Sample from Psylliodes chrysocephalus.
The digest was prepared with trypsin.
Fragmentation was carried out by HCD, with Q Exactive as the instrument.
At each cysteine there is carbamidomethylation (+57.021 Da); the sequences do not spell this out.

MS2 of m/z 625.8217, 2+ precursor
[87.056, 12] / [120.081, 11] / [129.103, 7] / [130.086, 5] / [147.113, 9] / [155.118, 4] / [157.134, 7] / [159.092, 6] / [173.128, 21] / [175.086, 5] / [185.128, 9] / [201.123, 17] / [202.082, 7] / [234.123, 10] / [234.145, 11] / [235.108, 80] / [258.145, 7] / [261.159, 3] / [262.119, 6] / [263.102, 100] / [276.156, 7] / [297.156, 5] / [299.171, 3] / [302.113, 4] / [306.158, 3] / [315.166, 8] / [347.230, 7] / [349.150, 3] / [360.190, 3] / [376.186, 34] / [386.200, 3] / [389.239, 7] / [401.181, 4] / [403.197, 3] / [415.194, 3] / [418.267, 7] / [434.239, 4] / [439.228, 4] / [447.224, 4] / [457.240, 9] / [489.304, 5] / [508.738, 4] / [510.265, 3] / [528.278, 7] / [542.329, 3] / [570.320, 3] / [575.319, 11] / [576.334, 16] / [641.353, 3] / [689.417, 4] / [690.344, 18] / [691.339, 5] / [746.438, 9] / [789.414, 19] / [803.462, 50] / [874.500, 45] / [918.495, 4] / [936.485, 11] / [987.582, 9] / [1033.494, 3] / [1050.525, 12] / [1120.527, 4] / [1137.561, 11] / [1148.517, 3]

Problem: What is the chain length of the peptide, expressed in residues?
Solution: The peptide has 10 residues.

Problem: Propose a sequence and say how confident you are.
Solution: LSNFVDWIEK (99%)

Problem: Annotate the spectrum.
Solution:
mz,ion
147.113,y1
276.156,y2
389.239,y3
575.319,y4
690.344,y5
789.414,y6
936.485,y7
1050.525,y8
1137.561,y9
201.123,b2
315.166,b3
129.103,y1-H2O
130.086,y1-NH3
258.145,y2-H2O
1033.494,y8-NH3
1120.527,y9-NH3
297.156,b3-H2O
173.128,a2
349.150,internal-SNF
401.181,internal-VDW
87.056,imm N
120.081,imm F
159.092,imm W
Likely also present: DFLAGGISAAISK/2 at m/z 625.34, with y2 234.145, b2 263.102, y3 347.230, b3 376.186, y4 418.267, b4 447.224, y5 489.304, y6 576.334, y7 689.417, y8 746.438, y9 803.462, y10 874.500, y11 987.582